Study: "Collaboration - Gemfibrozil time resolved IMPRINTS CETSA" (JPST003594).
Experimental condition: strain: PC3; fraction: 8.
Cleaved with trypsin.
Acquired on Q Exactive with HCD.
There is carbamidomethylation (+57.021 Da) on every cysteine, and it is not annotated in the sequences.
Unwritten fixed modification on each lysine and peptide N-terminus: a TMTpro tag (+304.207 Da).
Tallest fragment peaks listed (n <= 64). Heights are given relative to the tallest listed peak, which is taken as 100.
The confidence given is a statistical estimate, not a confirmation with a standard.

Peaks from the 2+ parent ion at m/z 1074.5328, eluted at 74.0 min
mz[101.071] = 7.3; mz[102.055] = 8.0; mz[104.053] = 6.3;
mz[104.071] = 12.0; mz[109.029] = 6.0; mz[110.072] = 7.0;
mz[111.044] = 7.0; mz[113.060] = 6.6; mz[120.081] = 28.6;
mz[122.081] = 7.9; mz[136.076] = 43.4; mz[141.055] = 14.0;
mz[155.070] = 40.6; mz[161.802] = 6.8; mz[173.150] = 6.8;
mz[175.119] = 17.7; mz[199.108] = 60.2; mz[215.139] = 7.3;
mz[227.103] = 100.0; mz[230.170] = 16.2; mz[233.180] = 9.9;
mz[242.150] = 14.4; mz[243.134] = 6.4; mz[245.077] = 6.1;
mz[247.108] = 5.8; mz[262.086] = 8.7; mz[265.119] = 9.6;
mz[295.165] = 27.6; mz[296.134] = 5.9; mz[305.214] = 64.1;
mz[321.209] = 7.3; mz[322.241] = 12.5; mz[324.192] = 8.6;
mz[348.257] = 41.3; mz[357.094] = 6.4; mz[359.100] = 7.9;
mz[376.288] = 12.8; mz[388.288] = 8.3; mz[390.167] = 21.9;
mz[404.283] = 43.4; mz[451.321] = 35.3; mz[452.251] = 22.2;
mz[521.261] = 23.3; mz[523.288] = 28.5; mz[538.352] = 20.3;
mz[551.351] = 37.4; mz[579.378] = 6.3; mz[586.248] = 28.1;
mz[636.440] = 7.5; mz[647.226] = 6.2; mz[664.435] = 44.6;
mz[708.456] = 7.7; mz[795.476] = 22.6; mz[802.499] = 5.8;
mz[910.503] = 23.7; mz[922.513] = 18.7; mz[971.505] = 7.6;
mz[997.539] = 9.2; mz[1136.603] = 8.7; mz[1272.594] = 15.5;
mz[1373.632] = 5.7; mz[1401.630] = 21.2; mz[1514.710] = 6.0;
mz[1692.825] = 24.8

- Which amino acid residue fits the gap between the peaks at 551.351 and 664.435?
  Between the peaks lies a gap of 113.084, matching leucine or isoleucine (L/I), for which the residue mass is 113.084.

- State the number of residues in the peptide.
  It contains 15 residues.

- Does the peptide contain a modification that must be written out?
  Nope.

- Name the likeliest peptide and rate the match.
  VFIMDSCDELIPEYL
Match confidence: 0.99
Other possibilities: none found

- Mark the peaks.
  102.055  E immonium
104.053  M immonium
120.081  F immonium
136.076  Y immonium
295.165  y2
305.214  tag ion
376.288  a1
390.167  internal PEY
404.283  b1
521.261  y4
551.351  b2
636.440  a3
664.435  b3
795.476  b4
910.503  b5
997.539  b6
1272.594  b8
1373.632  a9
1401.630  b9
1514.710  b10

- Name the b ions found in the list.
  b1, b2, b3, b4, b5, b6, b8, b9 and b10.